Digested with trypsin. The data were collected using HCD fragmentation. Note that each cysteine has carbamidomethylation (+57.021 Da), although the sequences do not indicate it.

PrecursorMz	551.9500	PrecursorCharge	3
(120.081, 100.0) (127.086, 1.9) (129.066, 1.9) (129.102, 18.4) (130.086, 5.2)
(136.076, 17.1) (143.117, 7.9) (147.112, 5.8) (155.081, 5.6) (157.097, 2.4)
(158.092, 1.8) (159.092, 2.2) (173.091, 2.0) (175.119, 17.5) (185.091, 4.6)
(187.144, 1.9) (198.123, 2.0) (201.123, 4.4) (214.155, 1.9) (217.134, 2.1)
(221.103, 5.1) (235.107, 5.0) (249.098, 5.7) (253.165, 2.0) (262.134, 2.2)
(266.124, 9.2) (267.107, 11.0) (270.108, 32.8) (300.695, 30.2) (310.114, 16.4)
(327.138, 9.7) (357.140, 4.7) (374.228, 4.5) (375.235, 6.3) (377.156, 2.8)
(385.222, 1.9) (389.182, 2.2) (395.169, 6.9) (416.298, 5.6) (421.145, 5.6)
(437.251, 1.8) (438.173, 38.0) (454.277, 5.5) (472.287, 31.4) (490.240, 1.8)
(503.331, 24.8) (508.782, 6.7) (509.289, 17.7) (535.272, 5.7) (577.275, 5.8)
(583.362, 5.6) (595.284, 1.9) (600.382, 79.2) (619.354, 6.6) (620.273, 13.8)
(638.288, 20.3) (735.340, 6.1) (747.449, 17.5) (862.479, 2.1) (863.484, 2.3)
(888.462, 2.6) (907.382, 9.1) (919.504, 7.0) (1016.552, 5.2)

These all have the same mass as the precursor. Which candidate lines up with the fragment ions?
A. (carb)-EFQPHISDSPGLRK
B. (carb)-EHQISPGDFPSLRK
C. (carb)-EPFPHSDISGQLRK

Best fit: B
A count of matched b and y ions gives 2 for A, 16 for B and 3 for C.

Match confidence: 0.99
Labelled peaks: 120.081 imm F; 127.086 internal PG-CO; 129.102 y1-H2O+; 130.086 y1-NH3+; 147.112 y1+; 155.081 internal PG; 157.097 internal SP-CO; 185.091 internal SP; 201.123 internal IS; 266.124 internal HQ; 270.108 internal PGD; 300.695 y5++; 310.114 b2+; 357.140 internal SPGD; 374.228 y6++; 416.298 y3+; 421.145 b3-NH3+; 438.173 b3+; 454.277 internal PSLR; 503.331 y4+; 508.782 y9++; 600.382 y5+; 620.273 b5-H2O+; 638.288 b5+; 735.340 b6+; 747.449 y6+; 862.479 y7+; 907.382 b8+; 919.504 y8+; 1016.552 y9+